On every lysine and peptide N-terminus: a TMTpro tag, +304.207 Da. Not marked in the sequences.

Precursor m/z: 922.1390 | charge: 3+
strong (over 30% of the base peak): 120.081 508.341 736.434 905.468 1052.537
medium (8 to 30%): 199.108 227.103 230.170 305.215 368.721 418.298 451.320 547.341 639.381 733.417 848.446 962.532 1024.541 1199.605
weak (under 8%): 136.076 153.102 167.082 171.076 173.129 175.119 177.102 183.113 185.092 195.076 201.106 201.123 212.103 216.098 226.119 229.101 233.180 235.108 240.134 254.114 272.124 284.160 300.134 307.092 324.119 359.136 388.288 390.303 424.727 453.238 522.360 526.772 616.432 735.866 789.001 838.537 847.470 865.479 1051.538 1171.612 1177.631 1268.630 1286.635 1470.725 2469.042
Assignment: LEWDGFFSTTVTNPEPMGK [0.99]
Formula: C114[13C]14H192N24[15N]4O37S; Precursor error: -4.5 ppm; Protein match: DNA (cytosine-5)-methyltransferase 1 (DNMT1, P26358); Protein positions: 1517-1535; Species: Homo sapiens; Order not shown by the fragments: T9-N13
Fragment matches: 120.081: immonium F | 736.434: y4 | 905.468: b5 | 1052.537: b6 | 508.341: y2 | 547.341: b2 | 962.532: y6 | 848.446: b4 | 1024.541: a6 | 451.320: y1 | 418.298: b1 | 639.381: y3 | 1199.605: b7 | 227.103: internal PE | 305.215: intact tag | 368.721: y4(2+) | 199.108: internal PE-CO | 733.417: b3 | 201.106: internal PM-CO | 216.098: internal TN | 865.479: y5 | 235.108: internal FS | 390.303: a1 | 1470.725: b10-H2O | 201.123: internal TV | 173.129: internal TV-CO | 212.103: internal NP | 183.113: internal TV-H2O | 847.470: y5-H2O | 1286.635: b8 | 1171.612: a7 | 359.136: internal WDG | 424.727: y5-NH3(2+) | 229.101: internal PM | 1268.630: b8-H2O

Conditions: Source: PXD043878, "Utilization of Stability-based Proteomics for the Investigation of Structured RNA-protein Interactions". Taxon: Homo sapiens. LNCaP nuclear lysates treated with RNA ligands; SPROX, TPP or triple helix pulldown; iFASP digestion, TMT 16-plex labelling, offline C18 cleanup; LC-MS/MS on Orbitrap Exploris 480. The sample: strain: LNCaP; material: nuclear lysate. Digestion was done with trypsin. Instrument: Orbitrap Exploris 480; fragmentation: HCD.